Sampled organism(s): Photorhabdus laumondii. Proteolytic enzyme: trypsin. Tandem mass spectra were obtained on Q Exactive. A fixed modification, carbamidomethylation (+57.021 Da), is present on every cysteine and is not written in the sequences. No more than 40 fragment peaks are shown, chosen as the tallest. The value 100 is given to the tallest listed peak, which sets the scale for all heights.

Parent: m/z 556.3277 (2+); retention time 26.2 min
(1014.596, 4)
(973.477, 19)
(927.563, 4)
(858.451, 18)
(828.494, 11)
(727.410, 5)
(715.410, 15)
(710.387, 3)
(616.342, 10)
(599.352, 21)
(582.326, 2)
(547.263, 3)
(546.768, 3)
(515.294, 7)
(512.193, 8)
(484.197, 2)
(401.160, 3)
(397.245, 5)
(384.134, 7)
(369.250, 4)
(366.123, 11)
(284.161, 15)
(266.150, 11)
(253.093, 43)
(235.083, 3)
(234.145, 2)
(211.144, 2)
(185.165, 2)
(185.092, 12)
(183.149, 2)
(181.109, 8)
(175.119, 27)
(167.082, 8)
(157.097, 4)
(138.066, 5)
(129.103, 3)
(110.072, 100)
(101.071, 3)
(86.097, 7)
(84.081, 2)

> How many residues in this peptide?
11 residues.

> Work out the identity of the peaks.
- y1, 175.119
- y5, 515.294
- y6, 616.342
- y7, 715.410
- y8, 828.494
- y9, 927.563
- y10, 1014.596
- b2, 185.092
- b3, 284.161
- b4, 397.245
- b2-H2O, 167.082
- b3-H2O, 266.150
- a2, 157.097
- a4, 369.250
- imm. L/I, 86.097

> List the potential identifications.
  PSVIVTPAATR, secure, 99%

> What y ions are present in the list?
y1, y5, y6, y7, y8, y9 and y10.

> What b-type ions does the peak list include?
b2, b3 and b4.